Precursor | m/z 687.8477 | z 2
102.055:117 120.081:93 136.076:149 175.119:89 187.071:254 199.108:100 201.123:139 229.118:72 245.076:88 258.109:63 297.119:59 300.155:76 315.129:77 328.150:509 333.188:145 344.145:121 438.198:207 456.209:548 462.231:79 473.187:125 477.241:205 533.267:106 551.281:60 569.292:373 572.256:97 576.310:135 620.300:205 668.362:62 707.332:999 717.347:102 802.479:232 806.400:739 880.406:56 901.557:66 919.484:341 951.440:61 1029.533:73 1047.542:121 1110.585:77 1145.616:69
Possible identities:
1. [Formyl]-LGEQLVSSAEGTR (very likely, 85%)
Molecular formula: C56H95N17O23
Calculated mass: 1373.6787 Da
Matched intensity: 74%
Bonds covered: 10 of 12
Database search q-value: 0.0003
Ions assigned: 102.055 imm E; 175.119 y1; 187.071 GE internal; 199.108 b2; 258.109 EQ internal; 297.119 GEQ-H2O internal; 300.155 a3; 315.129 GEQ internal; 328.150 b3; 333.188 y3; 438.198 b4-H2O; 456.209 b4; 462.231 y4; 533.267 y5; 551.281 b5-H2O; 569.292 b5; 620.300 y6; 668.362 b6; 707.332 y7; 806.400 y8; 919.484 y9; 1029.533 y10-H2O; 1047.542 y10

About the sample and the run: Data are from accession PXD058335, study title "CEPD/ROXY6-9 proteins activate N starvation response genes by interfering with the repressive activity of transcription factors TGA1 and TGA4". This one is from Arabidopsis thaliana. Sample details: strain: Col-0; material: root; treatment: biotin 150 µM, 1 h; extract: streptavidin pull-down of biotinylated proteins. Enzyme used for proteolysis: trypsin. Spectra from Q Exactive HF. Fragments with a clear isotope pattern were recalculated as singly charged ions.